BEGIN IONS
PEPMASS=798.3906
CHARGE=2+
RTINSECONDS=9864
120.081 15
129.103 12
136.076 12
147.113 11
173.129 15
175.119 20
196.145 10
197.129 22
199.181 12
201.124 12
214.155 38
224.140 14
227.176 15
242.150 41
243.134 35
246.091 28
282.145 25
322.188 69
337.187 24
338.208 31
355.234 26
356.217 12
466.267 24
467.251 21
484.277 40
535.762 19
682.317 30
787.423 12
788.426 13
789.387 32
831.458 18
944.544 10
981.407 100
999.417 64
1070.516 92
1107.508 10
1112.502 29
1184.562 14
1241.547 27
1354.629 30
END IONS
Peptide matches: {"QLLEIW[+15.9949]DSSADFR": "moderate, 75%"}
Neutral mass: 1594.767 Da
Labelled peaks: y1 +R = 175.119, y2 +F = 322.188, y6 = 682.317, y8 +W[+15.9949]D = 999.417, y9 +I = 1112.502, y10 +E = 1241.547, y11 +L = 1354.629, b2 +QL = 242.150, b3 +L = 355.234, b4 +E = 484.277, y8-H2O = 981.407, b2-H2O = 224.140, b3-NH3 = 338.208, b4-H2O = 466.267, b4-NH3 = 467.251, b9-H2O = 1070.516, a2 = 214.155, precursor-H2O^2+ = 789.387, int(LL-CO) = 199.181, int(LL) = 227.176, int(LE) = 243.134, int(LLE) = 356.217, imm F = 120.081

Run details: Experimental condition: organism: Synechococcus; treatment: cyanophage infection. The proteins were cleaved with trypsin. Peptides were fragmented with HCD and the spectra were recorded on Q Exactive.